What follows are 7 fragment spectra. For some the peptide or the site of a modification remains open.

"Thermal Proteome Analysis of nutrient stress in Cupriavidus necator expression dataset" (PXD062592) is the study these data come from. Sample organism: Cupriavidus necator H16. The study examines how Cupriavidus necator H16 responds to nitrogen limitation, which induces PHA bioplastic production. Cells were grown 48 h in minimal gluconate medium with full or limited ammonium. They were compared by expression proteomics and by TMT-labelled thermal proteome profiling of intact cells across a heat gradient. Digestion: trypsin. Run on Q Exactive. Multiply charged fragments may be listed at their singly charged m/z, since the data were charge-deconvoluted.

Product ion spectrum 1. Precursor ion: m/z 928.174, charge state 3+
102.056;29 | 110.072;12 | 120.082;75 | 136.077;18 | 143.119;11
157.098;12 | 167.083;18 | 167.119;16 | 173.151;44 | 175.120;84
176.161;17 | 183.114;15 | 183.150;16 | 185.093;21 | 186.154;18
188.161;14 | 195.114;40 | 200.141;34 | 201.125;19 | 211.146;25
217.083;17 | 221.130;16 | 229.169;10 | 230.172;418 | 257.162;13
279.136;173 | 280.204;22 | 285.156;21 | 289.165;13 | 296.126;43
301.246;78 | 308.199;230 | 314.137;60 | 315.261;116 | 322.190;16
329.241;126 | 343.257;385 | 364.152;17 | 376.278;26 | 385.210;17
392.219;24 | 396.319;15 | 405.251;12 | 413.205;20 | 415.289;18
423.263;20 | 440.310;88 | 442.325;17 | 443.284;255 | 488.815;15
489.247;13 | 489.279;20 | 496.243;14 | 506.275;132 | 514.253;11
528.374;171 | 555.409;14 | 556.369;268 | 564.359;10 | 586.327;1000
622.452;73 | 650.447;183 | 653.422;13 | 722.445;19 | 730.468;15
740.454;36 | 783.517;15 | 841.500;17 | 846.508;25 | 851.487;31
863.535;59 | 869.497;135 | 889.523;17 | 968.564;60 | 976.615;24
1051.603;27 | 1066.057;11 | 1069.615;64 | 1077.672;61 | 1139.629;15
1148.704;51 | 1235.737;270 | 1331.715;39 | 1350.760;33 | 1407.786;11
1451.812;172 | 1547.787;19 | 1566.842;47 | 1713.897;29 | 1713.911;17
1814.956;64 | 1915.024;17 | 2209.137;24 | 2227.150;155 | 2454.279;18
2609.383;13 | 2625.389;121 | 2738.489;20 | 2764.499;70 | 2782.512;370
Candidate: (+229.16)-VNIPSQ(+0.98)VTFDTDSATIK(+229.16)PSFR 99%
Formula: C119[13C]8H202N28[15N]2O39
Matched intensity: 53%
From protein: OmpA family protein (H16_A2944, Q0K7K1)
Observed mass: 2781.500 Da
Annotation: 120.082 imm(F), 175.120 y1, 230.172 tag ion, 296.126 internal PSQ(+0.98)-H2O, 301.246 a1, 314.137 internal PSQ(+0.98), 322.190 y2, 329.241 b1, 364.152 internal TFD, 413.205 internal PSQ(+0.98)V, 415.289 a2, 423.263 y5-H2O(2+), 443.284 b2, 488.815 y6(2+), 489.247 y4-NH3, 506.275 y4, 514.253 internal PSQ(+0.98)VT, 528.374 a3, 556.369 b3, 653.422 b4, 722.445 b5-H2O, 740.454 b5, 841.500 a6, 846.508 y5-NH3, 851.487 b6-H2O, 863.535 y5, 869.497 b6, 968.564 b7, 976.615 y6, 1051.603 b8-H2O, 1069.615 b8, 1077.672 y7, 1148.704 y8, 1235.737 y9, 1331.715 b10, 1350.760 y10, 1451.812 y11, 1547.787 b12, 1566.842 y12, 1713.897 y13, 1814.956 y14, 2209.137 y18-H2O, 2227.150 y18, 2454.279 y20, 2782.512 prec

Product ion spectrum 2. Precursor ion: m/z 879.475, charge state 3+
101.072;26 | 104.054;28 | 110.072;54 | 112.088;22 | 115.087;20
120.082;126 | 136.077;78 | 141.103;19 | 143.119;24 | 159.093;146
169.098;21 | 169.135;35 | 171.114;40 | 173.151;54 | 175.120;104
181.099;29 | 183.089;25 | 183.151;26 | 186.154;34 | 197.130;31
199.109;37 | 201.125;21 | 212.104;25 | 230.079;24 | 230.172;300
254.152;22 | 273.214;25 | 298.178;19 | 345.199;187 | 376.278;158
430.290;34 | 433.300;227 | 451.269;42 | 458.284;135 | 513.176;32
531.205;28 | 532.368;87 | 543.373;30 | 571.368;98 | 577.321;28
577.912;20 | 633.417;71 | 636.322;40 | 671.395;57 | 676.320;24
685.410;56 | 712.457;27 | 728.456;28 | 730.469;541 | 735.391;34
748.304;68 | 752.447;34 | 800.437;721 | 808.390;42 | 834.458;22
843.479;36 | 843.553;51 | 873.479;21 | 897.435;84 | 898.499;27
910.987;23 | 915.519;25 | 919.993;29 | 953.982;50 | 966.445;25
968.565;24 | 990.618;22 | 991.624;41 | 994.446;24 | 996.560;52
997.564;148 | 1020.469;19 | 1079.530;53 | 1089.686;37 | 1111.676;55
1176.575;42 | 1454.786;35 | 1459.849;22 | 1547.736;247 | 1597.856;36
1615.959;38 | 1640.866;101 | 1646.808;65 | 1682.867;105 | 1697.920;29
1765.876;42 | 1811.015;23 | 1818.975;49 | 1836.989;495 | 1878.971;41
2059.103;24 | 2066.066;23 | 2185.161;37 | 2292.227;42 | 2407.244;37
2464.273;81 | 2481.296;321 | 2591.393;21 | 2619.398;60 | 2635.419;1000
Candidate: (+229.16)-DLINDPVWNNDVFLPTVGK(+229.16) with a sodium ion in place of a proton (+21.982 Da); the site is not settled 90%
From protein: Malate dehydrogenase (mdh, Q0K8F5)
Observed mass: 2635.403 Da
Annotation: 120.082 imm(F), 159.093 imm(W), 169.135 internal PV-CO, 171.114 internal PT-CO, 181.099 internal PT-H2O, 197.130 internal PV, 199.109 internal PT, 201.125 internal TV, 230.079 internal ND, 230.172 tag ion, 298.178 internal PTV, 345.199 b1, 376.278 y1, 430.290 a2, 433.300 y2, 458.284 b2, 532.368 y3, 543.373 a3, 571.368 b3, 633.417 y4, 685.410 b4, 712.457 y5-H2O, 730.469 y5, 748.304 internal PVWNND(+21.98), 800.437 b5, 843.553 y6, 873.479 prec-H2O(3+), 968.565 a7, 990.618 y7, 996.560 b7, 1089.686 y8, 1454.786 y11, 1547.736 b11, 1640.866 y12, 1646.808 b12, 1818.975 y14-H2O, 1836.989 y14, 2066.066 y16, 2292.227 y18

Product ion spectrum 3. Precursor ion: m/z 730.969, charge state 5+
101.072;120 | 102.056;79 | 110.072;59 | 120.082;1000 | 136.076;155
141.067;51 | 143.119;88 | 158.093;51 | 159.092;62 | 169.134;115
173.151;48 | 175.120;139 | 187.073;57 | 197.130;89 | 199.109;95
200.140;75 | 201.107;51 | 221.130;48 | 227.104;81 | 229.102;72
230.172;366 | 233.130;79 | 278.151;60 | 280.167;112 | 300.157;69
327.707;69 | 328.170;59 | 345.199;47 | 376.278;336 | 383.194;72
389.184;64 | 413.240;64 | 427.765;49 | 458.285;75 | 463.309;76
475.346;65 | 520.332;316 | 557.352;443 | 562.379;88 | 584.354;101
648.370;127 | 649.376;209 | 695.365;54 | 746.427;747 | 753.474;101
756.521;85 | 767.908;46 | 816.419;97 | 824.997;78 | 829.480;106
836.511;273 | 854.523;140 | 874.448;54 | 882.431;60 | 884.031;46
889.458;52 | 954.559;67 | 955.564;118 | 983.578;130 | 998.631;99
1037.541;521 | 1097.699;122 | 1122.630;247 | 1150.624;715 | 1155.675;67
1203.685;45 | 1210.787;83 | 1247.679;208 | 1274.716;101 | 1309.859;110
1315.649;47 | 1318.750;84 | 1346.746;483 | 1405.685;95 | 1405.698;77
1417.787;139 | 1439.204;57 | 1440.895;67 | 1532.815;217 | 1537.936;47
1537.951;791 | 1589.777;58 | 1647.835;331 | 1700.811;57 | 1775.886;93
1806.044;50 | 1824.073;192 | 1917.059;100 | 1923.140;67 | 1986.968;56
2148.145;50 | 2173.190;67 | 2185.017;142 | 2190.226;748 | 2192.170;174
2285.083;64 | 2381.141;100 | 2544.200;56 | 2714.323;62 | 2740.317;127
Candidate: (+229.16)-FRDQFNLPVADDQLEEVPYITFPEGSK(+229.16) and a potassium ion in place of a proton (+37.956 Da), position not fixed by the fragments 60%; else (+229.16)-FRDQFNIPVADDQLEEVPYITFPEGSK(+229.16) + a potassium ion in place of a proton (+37.956 Da) (site open) 30%
Observed mass: 3649.809 Da
Annotation (top candidate): 101.072 imm(Q), 102.056 imm(E), 120.082 imm(F), 136.076 imm(Y), 169.134 internal PV-CO, 187.073 internal AD, 197.130 internal PV, 199.109 internal PE-CO, 227.104 internal PE, 230.172 tag ion, 376.278 y1, 383.194 internal PVAD, 463.309 y2, 520.332 y3, 648.370 b3, 649.376 y4, 746.427 y5, 1037.541 b6, 1122.630 a7, 1150.624 b7, 1247.679 b8, 1318.750 a9, 1346.746 b9, 1417.787 b10, 1532.815 b11, 1647.835 b12, 1775.886 b13, 1986.968 y15-NH3, 2185.017 b16, 2381.141 b18, 2544.200 b19, 2740.317 b21-H2O

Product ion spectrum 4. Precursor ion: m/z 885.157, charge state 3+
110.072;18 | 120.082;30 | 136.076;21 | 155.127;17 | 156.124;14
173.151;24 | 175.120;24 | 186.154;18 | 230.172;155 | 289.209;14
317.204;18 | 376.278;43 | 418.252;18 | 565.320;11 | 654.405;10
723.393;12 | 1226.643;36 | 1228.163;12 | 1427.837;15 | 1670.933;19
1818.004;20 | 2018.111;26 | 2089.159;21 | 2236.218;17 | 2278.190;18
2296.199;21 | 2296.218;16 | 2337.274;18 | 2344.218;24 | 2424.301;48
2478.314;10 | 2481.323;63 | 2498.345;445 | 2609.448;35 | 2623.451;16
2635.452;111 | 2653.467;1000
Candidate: (+229.16)-STFASLFSK(+229.16)PVAENGFNK(+229.16) and a sodium ion in place of a proton (+21.982 Da), position not fixed by the fragments 40%
Observed mass: 2652.449 Da
Annotation: 120.082 imm(F), 230.172 tag ion, 289.209 a1, 317.204 b1, 376.278 y1, 418.252 b2, 565.320 b3, 723.393 b5, 1226.643 y9, 1427.837 b9, 1670.933 y11, 1818.004 y12, 2018.111 y14, 2089.159 y15, 2236.218 y16, 2278.190 b17, 2337.274 y17, 2653.467 prec

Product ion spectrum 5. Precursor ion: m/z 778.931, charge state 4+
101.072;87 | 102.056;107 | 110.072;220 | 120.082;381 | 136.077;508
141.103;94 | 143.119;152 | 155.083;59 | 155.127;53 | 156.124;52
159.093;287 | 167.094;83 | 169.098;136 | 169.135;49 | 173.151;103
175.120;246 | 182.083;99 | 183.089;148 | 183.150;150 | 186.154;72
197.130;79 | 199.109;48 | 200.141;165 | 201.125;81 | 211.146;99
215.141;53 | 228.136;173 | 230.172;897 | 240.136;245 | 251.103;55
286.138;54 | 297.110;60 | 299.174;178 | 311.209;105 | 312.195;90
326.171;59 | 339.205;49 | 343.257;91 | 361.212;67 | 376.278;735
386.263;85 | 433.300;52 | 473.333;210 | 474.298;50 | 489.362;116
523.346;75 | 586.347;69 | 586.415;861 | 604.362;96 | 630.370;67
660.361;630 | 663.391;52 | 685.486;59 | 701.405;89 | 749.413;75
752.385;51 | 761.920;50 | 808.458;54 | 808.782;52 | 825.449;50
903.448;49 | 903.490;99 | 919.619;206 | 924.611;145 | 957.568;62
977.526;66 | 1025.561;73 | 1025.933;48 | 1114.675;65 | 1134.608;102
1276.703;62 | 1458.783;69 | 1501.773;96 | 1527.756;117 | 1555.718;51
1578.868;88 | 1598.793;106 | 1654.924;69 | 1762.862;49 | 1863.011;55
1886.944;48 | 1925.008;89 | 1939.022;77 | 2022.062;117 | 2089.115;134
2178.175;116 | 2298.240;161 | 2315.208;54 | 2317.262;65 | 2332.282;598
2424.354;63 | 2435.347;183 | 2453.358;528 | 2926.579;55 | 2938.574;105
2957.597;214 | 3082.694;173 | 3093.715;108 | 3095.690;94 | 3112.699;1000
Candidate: (+229.16)-MLADPK(+229.16)PASLGDIWSDWK(+229.16)K(+229.16) with a calcium ion in place of two protons (+37.947 Da) (unlocalised) 40%
Observed mass: 3111.695 Da
Annotation: 159.093 imm(W), 230.172 tag ion, 361.212 b1, 376.278 y1, 474.298 b2, 660.361 b4, 919.619 y3, 1114.675 b6, 1458.783 y7, 1654.924 b12, 2435.347 y15-H2O, 2453.358 y15, 3112.699 prec

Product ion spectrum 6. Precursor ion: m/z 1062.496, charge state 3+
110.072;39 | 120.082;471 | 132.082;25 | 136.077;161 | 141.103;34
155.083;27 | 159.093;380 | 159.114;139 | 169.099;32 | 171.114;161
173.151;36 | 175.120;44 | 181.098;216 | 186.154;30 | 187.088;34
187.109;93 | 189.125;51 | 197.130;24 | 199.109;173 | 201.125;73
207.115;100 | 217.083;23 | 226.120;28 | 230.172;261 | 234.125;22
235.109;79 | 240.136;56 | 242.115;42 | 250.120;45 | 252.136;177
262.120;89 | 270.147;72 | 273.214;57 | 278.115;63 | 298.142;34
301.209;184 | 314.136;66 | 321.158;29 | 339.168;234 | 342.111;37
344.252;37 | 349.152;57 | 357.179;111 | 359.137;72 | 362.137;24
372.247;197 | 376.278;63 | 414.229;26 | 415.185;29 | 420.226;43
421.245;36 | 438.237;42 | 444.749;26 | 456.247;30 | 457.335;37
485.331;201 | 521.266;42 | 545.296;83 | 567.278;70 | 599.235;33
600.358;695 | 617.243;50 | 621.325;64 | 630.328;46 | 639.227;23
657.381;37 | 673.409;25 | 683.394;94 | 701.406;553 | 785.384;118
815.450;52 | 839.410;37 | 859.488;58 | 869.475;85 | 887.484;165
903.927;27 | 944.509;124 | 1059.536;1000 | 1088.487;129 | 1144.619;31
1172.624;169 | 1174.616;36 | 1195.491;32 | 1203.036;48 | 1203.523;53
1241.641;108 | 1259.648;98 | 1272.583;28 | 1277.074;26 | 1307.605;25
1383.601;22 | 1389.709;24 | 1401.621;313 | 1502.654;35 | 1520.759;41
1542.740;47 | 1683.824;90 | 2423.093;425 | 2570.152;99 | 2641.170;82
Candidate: (+229.16)-AALDTWGDISFNYTPTDTSDFAPTASVA, carrying a sodium ion in place of a proton (+21.982 Da) at an undetermined site 90%
Observed mass: 3184.466 Da
Annotation: 120.082 imm(F), 136.077 imm(Y), 141.103 internal AP-CO, 159.093 imm(W), 159.114 internal SV-CO, 169.099 internal AP, 171.114 y2-H2O, 181.098 internal TP-H2O, 187.109 internal SV, 189.125 y2, 199.109 internal TP, 201.125 internal IS, 207.115 internal SF-CO, 217.083 internal DT, 230.172 tag ion, 234.125 internal FN-CO, 235.109 internal SF, 250.120 internal NY-CO, 252.136 internal APT-H2O, 262.120 internal FN, 270.147 internal APT, 273.214 a1, 278.115 internal NY, 301.209 b1, 314.136 internal PTD, 344.252 a2, 349.152 internal SFN, 357.179 internal PTAS, 359.137 internal WGD, 372.247 b2, 415.185 internal TPTD, 456.247 internal PTASV, 457.335 a3, 485.331 b3, 545.296 y6, 600.358 b4, 639.227 internal PTDTSD(+21.98), 673.409 a5, 683.394 b5-H2O, 701.406 b5, 859.488 a6, 869.475 b6-H2O, 887.484 b6, 944.509 b7, 1059.536 b8, 1088.487 y11, 1144.619 a9, 1172.624 b9, 1203.523 y12, 1241.641 b10-H2O, 1259.648 b10, 1383.601 y14-H2O, 1401.621 y14, 1502.654 y15, 1520.759 b12, 1683.824 b13, 2423.093 b20, 2570.152 b21, 2641.170 b22

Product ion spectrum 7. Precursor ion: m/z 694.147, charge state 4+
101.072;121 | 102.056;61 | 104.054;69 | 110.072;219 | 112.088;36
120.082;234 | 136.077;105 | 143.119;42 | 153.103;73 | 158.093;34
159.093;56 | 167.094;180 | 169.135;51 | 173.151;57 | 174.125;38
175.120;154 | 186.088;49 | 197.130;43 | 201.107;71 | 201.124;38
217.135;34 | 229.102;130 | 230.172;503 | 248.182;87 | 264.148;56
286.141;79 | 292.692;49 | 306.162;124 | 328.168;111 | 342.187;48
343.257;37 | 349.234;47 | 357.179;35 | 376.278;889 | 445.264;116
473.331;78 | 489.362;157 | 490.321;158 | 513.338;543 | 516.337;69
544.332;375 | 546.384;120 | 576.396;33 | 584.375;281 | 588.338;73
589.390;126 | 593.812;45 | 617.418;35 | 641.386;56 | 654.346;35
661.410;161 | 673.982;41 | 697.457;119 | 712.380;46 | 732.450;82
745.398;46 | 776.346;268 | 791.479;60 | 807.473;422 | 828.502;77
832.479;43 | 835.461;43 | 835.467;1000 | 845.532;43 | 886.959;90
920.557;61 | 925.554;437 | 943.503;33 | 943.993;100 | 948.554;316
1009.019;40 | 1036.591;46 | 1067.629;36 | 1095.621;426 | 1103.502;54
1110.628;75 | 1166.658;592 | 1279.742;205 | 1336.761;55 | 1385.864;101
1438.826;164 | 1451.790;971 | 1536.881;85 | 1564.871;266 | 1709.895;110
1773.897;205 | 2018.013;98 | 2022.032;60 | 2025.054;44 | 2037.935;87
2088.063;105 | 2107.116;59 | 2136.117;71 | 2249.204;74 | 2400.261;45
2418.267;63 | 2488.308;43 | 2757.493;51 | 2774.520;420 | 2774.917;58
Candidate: (+229.16)-TNVPH(+57.02)IFAIGDIVGQPMLAHK(+229.16) 90%
Formula: C121[13C]8H207N31[15N]2O32S
Matched intensity: 58%
From protein: Dihydrolipoyl dehydrogenase (pdhL, Q0KBV8)
Observed mass: 2772.559 Da
Annotation: 101.072 imm(Q), 104.054 imm(M), 110.072 imm(H), 120.082 imm(F), 158.093 internal GQ-CO, 169.135 internal VP-CO, 186.088 internal GQ, 197.130 internal VP, 201.107 internal PM-CO, 229.102 internal PM, 230.172 tag ion, 286.141 internal IGD, 292.692 y3(2+), 342.187 internal PML, 349.234 y4(2+), 357.179 internal AIGD, 376.278 y1, 445.264 b2, 513.338 y2, 516.337 a3, 544.332 b3, 584.375 y3, 641.386 b4, 697.457 y4, 807.473 a5, 828.502 y5, 832.479 b13(2+), 835.461 b5, 920.557 a6, 925.554 y6, 948.554 b6, 1036.591 y7-NH3, 1067.629 a7, 1095.621 b7, 1110.628 y8, 1166.658 b8, 1279.742 b9, 1336.761 b10, 1451.790 b11, 1536.881 a12, 1564.871 b12